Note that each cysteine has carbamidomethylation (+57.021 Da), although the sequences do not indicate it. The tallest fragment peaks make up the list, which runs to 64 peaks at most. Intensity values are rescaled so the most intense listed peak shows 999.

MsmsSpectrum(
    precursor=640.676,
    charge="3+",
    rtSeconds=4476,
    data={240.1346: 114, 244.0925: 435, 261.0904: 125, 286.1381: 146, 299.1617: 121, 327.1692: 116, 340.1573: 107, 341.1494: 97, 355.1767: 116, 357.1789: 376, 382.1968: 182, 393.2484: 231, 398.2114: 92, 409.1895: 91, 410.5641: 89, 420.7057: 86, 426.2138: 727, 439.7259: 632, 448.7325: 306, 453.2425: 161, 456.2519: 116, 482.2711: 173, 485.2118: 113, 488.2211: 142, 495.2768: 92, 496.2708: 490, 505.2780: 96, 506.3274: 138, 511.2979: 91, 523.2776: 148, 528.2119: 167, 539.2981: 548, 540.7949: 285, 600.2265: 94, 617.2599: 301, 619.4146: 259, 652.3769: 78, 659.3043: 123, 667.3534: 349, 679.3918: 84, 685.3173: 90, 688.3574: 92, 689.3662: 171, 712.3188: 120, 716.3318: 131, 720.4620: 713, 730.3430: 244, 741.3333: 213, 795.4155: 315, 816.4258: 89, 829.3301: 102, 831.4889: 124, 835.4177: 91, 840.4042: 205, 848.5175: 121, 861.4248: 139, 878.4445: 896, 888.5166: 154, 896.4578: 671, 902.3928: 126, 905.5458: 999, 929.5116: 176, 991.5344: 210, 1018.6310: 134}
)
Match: DQIMELGDIGQTIIFVK (high)
Mods: none | Matched intensity: 33% | Backbone bonds with an ion: 12 of 16 | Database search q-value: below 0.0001 | Residues whose order the peaks leave open: D1-Q2, G7-D8, F15-K17
Marked peaks: 244.0925: b2 | 286.1381: int. LGD | 357.1789: b3 | 393.2484: y3 | 488.2211: b4 | 506.3274: y4 | 600.2265: b5-NH3 | 617.2599: b5 | 619.4146: y5 | 652.3769: y12++ | 720.4620: y6 | 730.3430: b6 | 831.4889: y7-NH3 | 848.5175: y7 | 888.5166: y8-NH3 | 902.3928: b8 | 905.5458: y8 | 1018.6310: y9

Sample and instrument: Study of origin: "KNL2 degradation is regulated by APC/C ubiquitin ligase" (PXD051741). The sample derives from Arabidopsis thaliana. Experimental condition: extract: IgG bead affinity purification, in-gel tryptic digest. Digest: trypsin. Analysis was carried out on maXis.